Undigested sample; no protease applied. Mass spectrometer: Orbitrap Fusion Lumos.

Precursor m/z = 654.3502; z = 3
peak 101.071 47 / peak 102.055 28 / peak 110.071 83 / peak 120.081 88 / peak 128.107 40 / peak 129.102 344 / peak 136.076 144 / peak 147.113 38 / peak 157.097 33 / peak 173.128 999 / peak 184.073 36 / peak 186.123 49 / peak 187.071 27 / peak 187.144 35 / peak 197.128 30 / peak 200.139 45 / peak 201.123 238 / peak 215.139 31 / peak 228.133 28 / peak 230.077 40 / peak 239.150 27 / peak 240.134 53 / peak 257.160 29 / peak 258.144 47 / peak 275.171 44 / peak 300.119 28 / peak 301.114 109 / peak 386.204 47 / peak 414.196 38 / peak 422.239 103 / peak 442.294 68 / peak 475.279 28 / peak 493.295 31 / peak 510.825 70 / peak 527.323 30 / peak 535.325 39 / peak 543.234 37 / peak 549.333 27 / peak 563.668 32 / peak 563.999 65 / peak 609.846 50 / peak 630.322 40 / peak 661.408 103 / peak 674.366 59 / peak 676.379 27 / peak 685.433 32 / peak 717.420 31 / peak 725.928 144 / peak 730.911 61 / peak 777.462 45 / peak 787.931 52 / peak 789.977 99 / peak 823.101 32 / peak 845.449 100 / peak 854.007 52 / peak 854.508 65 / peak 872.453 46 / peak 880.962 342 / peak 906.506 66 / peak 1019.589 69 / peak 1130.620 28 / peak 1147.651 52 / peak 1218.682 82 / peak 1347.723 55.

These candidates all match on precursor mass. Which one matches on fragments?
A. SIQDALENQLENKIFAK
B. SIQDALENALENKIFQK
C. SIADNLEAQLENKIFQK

C; SIADNLEAQLENKIFQK. b and y ions matched to peaks: 4 for A, 9 for B and 17 for C.

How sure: 0.99
Explained peaks:
a2 173.128
y1-18 129.102
y15^2+ 880.962
b2 201.123
internal ADN 301.114
y3 422.239
y14^2+ 845.449
imm(F) 120.081
y10 1218.682
y8 1019.589
y7 906.506
y12^2+ 730.911
y11^2+ 674.366
y11 1347.723
y13^2+ 787.931
y9 1147.651
y10^2+ 609.846
y2-17 258.144
imm(Q) 101.071
y15-17^2+ 872.453
y6 777.462
internal NL-28 200.139
y2 275.171
internal DN 230.077
y4 535.325
y1 147.113
internal IADN 414.196
y2-18 257.160
y9-17 1130.620
imm(E) 102.055
internal NL 228.133
internal AD 187.071